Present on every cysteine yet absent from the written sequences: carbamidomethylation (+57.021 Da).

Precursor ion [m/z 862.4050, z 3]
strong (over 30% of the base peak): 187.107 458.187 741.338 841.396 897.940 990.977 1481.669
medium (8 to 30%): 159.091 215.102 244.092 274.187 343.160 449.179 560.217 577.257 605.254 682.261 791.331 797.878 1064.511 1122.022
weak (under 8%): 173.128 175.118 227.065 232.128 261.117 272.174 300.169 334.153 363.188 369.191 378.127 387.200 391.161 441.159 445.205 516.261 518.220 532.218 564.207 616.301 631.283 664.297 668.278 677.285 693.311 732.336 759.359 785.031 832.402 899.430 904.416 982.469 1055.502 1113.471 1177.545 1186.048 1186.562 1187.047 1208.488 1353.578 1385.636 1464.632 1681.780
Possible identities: {"DVQDFWISLPGTLCSEKM[+15.9949]ALSTA": "90%"}
Formula: C113H177N27O38S2 | Calculated monoisotopic mass: 2584.2189 Da | Error: -10.0 ppm | Protein's organism: Homo sapiens
Interpreted peaks: y7++ = 369.191; y10 = 1113.471; y12++ = 664.297; y14 = 1481.669; y14++ = 741.338; y15++ = 797.878; y16 = 1681.780; y16++ = 841.396; y17++ = 897.940; y18++ = 990.977; y19++ = 1064.511; y20++ = 1122.022; y21++ = 1186.048; b2 = 215.102; b3 = 343.160; b4 = 458.187; b5 = 605.254; b6 = 791.331; b7 = 904.416; y14-NH3 = 1464.632; y14-H2O++ = 732.336; y16-H2O++ = 832.402; y18-NH3++ = 982.469; y19-H2O++ = 1055.502; y21-NH3++ = 1177.545; b4-NH3 = 441.159; a2 = 187.107; a5 = 577.257; int(WI) = 300.169; immonium W = 159.091

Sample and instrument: Source organism: Homo sapiens. Peptides were fragmented with HCD.